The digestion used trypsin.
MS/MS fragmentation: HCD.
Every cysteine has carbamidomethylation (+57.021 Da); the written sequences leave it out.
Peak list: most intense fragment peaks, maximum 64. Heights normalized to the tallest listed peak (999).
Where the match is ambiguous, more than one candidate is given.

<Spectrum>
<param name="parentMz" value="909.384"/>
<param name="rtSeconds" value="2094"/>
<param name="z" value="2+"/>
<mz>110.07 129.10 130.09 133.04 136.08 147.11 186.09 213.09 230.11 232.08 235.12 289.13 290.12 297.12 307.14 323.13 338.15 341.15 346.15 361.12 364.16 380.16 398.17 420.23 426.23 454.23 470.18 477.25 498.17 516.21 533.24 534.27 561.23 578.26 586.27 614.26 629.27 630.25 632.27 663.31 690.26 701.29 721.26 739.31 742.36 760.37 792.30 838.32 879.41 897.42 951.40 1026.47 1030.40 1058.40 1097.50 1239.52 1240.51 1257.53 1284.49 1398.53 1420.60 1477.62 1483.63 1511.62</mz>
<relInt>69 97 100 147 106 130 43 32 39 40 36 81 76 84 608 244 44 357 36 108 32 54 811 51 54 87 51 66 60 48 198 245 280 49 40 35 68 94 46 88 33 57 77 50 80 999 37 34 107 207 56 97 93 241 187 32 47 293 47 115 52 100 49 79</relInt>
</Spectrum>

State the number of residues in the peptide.
A total of 16 residues.

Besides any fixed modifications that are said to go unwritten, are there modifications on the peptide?
Yes. The peptide carries the following: cyclisation to pyroglutamate on the N-terminus.

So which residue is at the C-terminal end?
K, lysine.

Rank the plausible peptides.
  [Gln->pyro-Glu]-QTQGYCAEHPEGGICK: very strong

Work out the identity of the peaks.
y(7)	760.37
b(4)	398.17
y(2)	307.14
b(3)	341.15
y(11)	1257.53
b(5)	561.23
y(5)	534.27
b(3)-H2O	323.13
b(9)	1058.40
y(8)	897.42
a(5)	533.24
y(10)	1097.50
C(cam) immonium	133.04
y(1)	147.11
b(13)	1398.53
CAE internal	361.12
y(8)-H2O	879.41
Y immonium	136.08
y(13)	1477.62
y(1)-NH3	130.09
y(1)-H2O	129.10
y(9)	1026.47
a(9)	1030.40
y(6)	663.31
PEGGI internal	454.23
y(2)-H2O	289.13
y(7)-H2O	742.36
b(14)	1511.62
b(6)	721.26
y(2)-NH3	290.12
H immonium	110.07
y(11)^2	629.27
y(4)	477.25
CAEH internal	498.17
b(4)-H2O	380.16
y(12)	1420.60
y(3)	420.23
y(13)^2	739.31
a(14)	1483.63
y(11)-NH3	1240.51
b(11)	1284.49
AEH internal	338.15
QG internal	186.09
CA internal	232.08
TQ internal	230.11
b(7)	792.30
EHP-H2O internal	346.15
HP internal	235.12
PEGGIC internal	614.26
b(2)	213.09
y(11)-H2O	1239.52
EHP internal	364.16

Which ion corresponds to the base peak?
That's y(7) at m/z 760.37, in other words the last 7 residues (PEGGICK), charge 1+.

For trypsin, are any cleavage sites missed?
No.

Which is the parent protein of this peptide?
P2X purinoceptor 1 (P2RX1, P51575), residues 112 to 127.

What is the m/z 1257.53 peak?
Ion: y(11). m/z: 1257.53. Corresponds to the last 11 residues (CAEHPEGGICK), charge 1+.